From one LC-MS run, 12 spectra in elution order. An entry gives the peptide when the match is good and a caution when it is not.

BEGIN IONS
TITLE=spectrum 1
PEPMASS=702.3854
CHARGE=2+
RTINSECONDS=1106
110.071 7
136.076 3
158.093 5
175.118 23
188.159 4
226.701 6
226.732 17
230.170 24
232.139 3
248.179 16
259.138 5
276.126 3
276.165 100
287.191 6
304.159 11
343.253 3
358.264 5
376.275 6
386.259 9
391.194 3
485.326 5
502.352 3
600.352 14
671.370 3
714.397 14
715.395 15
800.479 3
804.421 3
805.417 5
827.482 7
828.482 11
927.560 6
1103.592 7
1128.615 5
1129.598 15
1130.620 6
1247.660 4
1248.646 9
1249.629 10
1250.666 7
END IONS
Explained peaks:
ion	m/z
y1 +R	175.12
y2 +T	276.17
y3 +N(deam)	391.19
y7	804.42
b1 +(tmt)-G	287.19
b2 +V	386.26
b3 +V	485.33
b4 +D	600.35
b5 +N	714.40
b6 +L	827.48
b9 +VSN(deam)	1128.62
y1-NH3	158.09
y2-NH3	259.14
a2	358.26
intact tag	230.17
Rank 1: (tmt)-GVVDNLVSN(deam)TR - 0.99
Elemental formula: C56[13C]4H103N16[15N]O21 | Monoisotopic mass: 1402.7619 Da | Share of listed intensity explained: 55%

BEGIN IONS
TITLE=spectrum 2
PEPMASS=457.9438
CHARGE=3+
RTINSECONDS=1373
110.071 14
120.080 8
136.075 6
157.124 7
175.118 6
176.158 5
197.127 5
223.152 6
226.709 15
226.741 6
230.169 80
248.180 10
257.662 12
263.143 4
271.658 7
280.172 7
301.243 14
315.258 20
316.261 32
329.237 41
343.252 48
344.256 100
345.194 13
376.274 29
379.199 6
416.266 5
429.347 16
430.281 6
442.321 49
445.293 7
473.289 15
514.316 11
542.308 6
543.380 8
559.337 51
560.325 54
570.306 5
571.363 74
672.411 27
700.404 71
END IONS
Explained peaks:
ion	m/z
y1 +K(tmt)	376.27
y2 +S(-h2o)	445.29
y2 2+	223.15
y3 +N	559.34
y3 2+	280.17
b1 +(tmt)-V	329.24
b2 +I	442.32
b3 +E	571.36
b4 +E	700.40
y3-NH3	542.31
y3-NH3 2+	271.66
a1	301.24
a4	672.41
intact tag	230.17
Rank 1: (tmt)-VIEELNS(-h2o)K(tmt) - 0.90
Elemental formula: C56[13C]8H108N12[15N]2O18 | Monoisotopic mass: 1370.8175 Da | Share of listed intensity explained: 52%

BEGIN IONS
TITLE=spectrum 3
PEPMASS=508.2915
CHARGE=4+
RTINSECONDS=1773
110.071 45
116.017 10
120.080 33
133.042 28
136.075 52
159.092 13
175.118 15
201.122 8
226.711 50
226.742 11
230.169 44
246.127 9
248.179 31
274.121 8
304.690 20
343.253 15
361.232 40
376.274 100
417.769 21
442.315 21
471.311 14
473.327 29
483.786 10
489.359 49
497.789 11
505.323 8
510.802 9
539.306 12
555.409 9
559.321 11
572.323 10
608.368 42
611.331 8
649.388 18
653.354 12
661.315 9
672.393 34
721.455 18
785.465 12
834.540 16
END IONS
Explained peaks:
ion	m/z
y1 +K(tmt)	376.27
y2 +I	489.36
y3 +C(cam)	649.39
b1 +(tmt)-I	343.25
b2 +Q	471.31
b3 +H	608.37
b3 2+	304.69
b4 +I	721.46
b4 2+	361.23
b5 +I	834.54
b5 2+	417.77
b6 2+ +C(cam)	497.79
b7-H2O 2+	539.31
internal-IC(cam)-CO	246.13
internal-IC(cam)	274.12
immonium H	110.07
immonium C(cam)	133.04
intact tag	230.17
Rank 1: (tmt)-IQHIIC(cam)TGNLC(cam)IK(tmt) via the M+2 peak - 0.98
Elemental formula: C83[13C]8H156N22[15N]2O23S2 | Monoisotopic mass: 2027.1426 Da | Share of listed intensity explained: 56% | Species: Arabidopsis thaliana

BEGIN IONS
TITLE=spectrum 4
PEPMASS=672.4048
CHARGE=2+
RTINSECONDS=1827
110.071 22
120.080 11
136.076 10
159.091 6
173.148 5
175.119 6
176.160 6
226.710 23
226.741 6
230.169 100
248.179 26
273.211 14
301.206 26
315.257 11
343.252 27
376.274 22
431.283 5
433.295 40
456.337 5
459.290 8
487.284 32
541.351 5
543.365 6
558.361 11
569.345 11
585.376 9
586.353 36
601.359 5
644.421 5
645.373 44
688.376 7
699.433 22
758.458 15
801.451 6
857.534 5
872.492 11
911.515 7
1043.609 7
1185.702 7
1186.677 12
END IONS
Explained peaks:
ion	m/z
y1 +K(tmt)	376.27
y2 +G	433.30
y4 +PD	645.37
y5 +L	758.46
y6 +V	857.53
y7 +W	1043.61
b1 +(tmt)-A	301.21
b2 +W	487.28
b3 +V	586.35
b4 +L	699.43
b6 +PD	911.52
a1	273.21
a2	459.29
a3	558.36
immonium W	159.09
intact tag	230.17
Rank 1: (tmt)-AWVLPDGK(tmt) - 0.99
Elemental formula: C58[13C]8H104N12[15N]2O15 | Monoisotopic mass: 1342.8015 Da | Share of listed intensity explained: 61%

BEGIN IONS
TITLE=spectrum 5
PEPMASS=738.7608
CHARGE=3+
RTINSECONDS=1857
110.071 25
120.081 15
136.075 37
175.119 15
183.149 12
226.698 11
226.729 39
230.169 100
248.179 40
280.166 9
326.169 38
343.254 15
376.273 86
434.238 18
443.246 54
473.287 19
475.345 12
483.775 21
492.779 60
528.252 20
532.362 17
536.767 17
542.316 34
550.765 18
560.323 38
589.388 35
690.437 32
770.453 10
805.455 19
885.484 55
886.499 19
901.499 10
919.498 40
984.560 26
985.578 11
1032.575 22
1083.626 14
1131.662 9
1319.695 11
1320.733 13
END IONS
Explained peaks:
ion	m/z
y1 +K(tmt)	376.27
y2 +V	475.35
y3 +G	532.36
y4 +G	589.39
y5 +T	690.44
y6 +D	805.46
y7 +N	919.50
y8 +I	1032.58
y9 +V	1131.66
b2 +K(tmt)D	473.29
b3 +S	560.32
b5 +PL	770.45
b6 +D	885.48
b6 2+	443.25
b7 +V	984.56
b7 2+	492.78
b8 +V	1083.63
b8 2+	542.32
y7-H2O	901.50
b6-H2O 2+	434.24
b7-H2O 2+	483.78
internal-PLD	326.17
intact tag	230.17
b6 iso1	886.50
b7 iso1	985.58
Rank 1: K(tmt)DSPLDVVVINDTGGVK(tmt) - 0.90 or (tmt)-KDSPLDVVVINDTGGVK(tmt) - 0.05
Elemental formula: C92[13C]8H170N22[15N]2O31 | Monoisotopic mass: 2213.2673 Da | Share of listed intensity explained: 73%

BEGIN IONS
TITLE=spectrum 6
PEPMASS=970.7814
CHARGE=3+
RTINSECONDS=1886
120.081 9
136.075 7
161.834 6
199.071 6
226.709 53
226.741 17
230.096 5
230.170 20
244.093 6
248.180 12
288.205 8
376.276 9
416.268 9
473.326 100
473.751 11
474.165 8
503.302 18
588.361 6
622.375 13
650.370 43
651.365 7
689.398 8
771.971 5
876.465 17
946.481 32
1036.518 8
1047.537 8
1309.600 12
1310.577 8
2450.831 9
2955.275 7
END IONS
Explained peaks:
ion	m/z
y1 +K(tmt)	376.28
y2 +P	473.33
y3 +D	588.36
y4 +T	689.40
y6 +PC(cam)	946.48
y6 2+	473.75
y7 +T	1047.54
b2 +(tmt)-SV	416.27
b3 +S	503.30
b4 +F	650.37
b6 +PE	876.47
b7 +C(cam)	1036.52
b10 +GSE	1309.60
a4	622.38
internal-QD	244.09
internal-PC(cam)TD	474.17
immonium F	120.08
immonium Y	136.08
intact tag	230.17
b4 iso1	651.37
Rank 1: (tmt)-SVSFPEC(cam)GSEFQDYTPC(cam)TDPK(tmt) via the M+1 peak - 0.99
Elemental formula: C121[13C]8H191N27[15N]2O43S2 | Monoisotopic mass: 2908.3301 Da | Share of listed intensity explained: 72%

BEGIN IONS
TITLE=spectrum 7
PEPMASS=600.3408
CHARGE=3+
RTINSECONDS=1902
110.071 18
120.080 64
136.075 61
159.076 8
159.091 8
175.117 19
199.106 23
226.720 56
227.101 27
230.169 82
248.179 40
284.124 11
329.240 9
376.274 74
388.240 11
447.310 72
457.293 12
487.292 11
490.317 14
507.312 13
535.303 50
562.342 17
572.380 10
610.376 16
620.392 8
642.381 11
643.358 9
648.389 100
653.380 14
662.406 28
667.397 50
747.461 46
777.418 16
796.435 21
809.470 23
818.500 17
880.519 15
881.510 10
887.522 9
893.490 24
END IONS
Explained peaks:
ion	m/z
y1 +K(tmt)	376.27
y2 +A	447.31
y3 +Y	610.38
y4 +G	667.40
y5 +E	796.44
y6 +P	893.49
b2 +(tmt)-AS	388.24
b3 +F	535.30
b4 +L	648.39
b5 +V	747.46
b6 +A	818.50
b7-H2O	887.52
a3	507.31
a4	620.39
internal-AS	159.08
internal-PE-CO	199.11
internal-PE	227.10
internal-PEG	284.12
immonium F	120.08
immonium Y	136.08
intact tag	230.17
Rank 1: (tmt)-ASFLVASPEGYAK(tmt) via the M+1 peak - 0.99
Elemental formula: C78[13C]8H134N16[15N]2O23 | Monoisotopic mass: 1797.0078 Da | Share of listed intensity explained: 70%

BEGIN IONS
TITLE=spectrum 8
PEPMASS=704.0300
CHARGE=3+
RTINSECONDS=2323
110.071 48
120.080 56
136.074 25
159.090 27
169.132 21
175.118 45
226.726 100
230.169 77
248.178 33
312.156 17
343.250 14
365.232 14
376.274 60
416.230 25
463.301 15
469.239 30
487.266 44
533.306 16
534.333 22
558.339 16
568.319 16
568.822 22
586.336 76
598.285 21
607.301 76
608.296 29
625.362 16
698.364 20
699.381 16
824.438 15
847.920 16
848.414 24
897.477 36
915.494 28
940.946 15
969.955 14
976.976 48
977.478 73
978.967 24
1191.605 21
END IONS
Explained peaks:
ion	m/z
y1 +R	175.12
y8	915.49
y10 2+ +FE(na)	607.30
y15 2+	847.92
b2 +(tmt)-GE	416.23
b3 +A	487.27
b4 +V	586.34
b7 +PVD	897.48
y10-H2O 2+	598.29
b4-H2O	568.32
a4	558.34
internal-PVD	312.16
immonium F	120.08
intact tag	230.17
y15 2+ iso1	848.41
Rank 1: (tmt)-GEAVPVDFEGPILVC(cam)TR with a sodium ion in place of a proton (+21.982 Da) (unlocalised) - 0.40

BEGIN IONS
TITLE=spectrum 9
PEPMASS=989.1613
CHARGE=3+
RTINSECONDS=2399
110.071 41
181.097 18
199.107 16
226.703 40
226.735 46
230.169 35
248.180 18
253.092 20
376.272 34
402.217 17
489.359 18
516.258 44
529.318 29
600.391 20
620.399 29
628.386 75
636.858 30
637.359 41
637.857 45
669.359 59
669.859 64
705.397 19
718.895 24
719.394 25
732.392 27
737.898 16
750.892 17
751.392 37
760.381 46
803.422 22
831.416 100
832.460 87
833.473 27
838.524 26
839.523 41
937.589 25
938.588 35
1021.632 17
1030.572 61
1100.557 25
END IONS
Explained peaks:
ion	m/z
y1 +K(tmt)	376.27
y2 +L	489.36
y3 +M	620.40
y7	1030.57
b2 +(tmt)-GD	402.22
b3 +N	516.26
b5 +PF	760.38
b6 +A	831.42
b9 +PTA	1100.56
a5	732.39
a6	803.42
intact tag	230.17
Rank 1: (tmt)-GDNPFAPTAPSTEN(deam)GFTPTPDMLK(tmt) via the M+1 peak - 0.70 or (tmt)-GDNPFAPTAPSTENGFTPTPDMLK(tmt) via the M+2 peak - 0.20
Species: Arabidopsis thaliana

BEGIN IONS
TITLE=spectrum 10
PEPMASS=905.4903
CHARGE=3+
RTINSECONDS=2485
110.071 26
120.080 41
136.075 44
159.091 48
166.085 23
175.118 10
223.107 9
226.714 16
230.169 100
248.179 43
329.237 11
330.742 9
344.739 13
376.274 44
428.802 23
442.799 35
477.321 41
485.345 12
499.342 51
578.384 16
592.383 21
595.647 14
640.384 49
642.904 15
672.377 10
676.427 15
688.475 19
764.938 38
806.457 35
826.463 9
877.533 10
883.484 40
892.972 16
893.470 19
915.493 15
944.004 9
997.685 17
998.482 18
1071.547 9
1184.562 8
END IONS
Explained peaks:
ion	m/z
y1 +K(tmt)	376.27
y2 +T	477.32
y3 +Y	640.38
y4 +W	826.46
y5 +G	883.48
b2 +(tmt)-TK(tmt)	688.48
b2 2+	344.74
b4 2+ +PV	442.80
b5 +L	997.69
b5 2+	499.34
b6 2+ +W	592.38
b7 2+ +T	642.90
b9 2+ +ED	764.94
b11 2+ +WD	915.49
b12 2+ +G	944.00
immonium Y	136.08
immonium W	159.09
intact tag	230.17
Rank 1: (tmt)-TK(tmt)PVLWTEDWDGWYTK(tmt) via the M+2 peak - 0.99
Elemental formula: C121[13C]12H193N24[15N]3O33 | Monoisotopic mass: 2711.4568 Da | Share of listed intensity explained: 61%

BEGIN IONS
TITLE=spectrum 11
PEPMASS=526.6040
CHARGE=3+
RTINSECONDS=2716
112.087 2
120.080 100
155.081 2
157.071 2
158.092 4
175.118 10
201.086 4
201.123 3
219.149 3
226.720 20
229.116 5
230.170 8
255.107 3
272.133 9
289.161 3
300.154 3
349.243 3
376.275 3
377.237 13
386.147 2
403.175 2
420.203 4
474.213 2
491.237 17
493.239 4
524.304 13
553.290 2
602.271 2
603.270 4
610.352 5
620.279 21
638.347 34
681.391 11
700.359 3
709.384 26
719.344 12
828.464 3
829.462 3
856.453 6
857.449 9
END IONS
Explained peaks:
ion	m/z
y1 +R	175.12
y2 +N	289.16
y3 +M	420.20
y4 +A	491.24
y5 +E	620.28
y6 +V	719.34
b1 +(tmt)-F	377.24
b2 +F	524.30
b3 +N	638.35
b4 +A	709.38
b5 +F	856.45
y1-NH3	158.09
y2-NH3	272.13
y3-NH3	403.18
y4-NH3	474.21
y5-H2O	602.27
a1	349.24
a3	610.35
a4	681.39
a5	828.46
internal-EA	201.09
internal-VE-CO	201.12
internal-VE	229.12
internal-VEA	300.15
immonium R-NH3	112.09
immonium F	120.08
intact tag	230.17
y5-H2O iso1	603.27
a5 iso1	829.46
b5 iso1	857.45
Rank 1: (tmt)-FFNAFVEAMNR via the M+3 peak - 0.99
Elemental formula: C70[13C]4H108N17[15N]O18S | Monoisotopic mass: 1573.7914 Da | Share of listed intensity explained: 88%

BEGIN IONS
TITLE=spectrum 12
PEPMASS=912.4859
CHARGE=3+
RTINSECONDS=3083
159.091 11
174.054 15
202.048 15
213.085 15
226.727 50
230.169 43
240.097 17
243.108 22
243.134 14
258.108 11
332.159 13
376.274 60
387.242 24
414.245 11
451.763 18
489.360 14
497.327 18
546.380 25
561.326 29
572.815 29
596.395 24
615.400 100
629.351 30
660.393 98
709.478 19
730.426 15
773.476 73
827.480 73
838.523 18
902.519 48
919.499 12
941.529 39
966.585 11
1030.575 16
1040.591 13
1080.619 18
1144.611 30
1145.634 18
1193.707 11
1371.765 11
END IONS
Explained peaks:
ion	m/z
y1 +K(tmt)	376.27
y5	773.48
y5 2+	387.24
y6 +E	902.52
y6 2+	451.76
intact tag	230.17
Rank 1: (tmt)-ERQVEIC(cam)AVEM(ox)ELERGSPK(tmt) via the M+1 peak - 0.50 or (tmt)-NWILSGREGMVDVFSPDNLK(tmt) - 0.10

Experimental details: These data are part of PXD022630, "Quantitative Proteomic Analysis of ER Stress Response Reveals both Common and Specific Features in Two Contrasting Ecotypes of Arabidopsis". Source species: Arabidopsis thaliana. Whole 9-day-old seedlings treated 12 h with 5 µg/mL tunicamycin or untreated; urea lysis, TCA precipitation, trypsin digestion, TMT labelling, high-pH reverse-phase fractionation, nanoLC-MS/MS on Q Exactive Plus. Sample details: material: whole seedlings. The protein sample was treated with trypsin for digestion. Ions fragmented via HCD.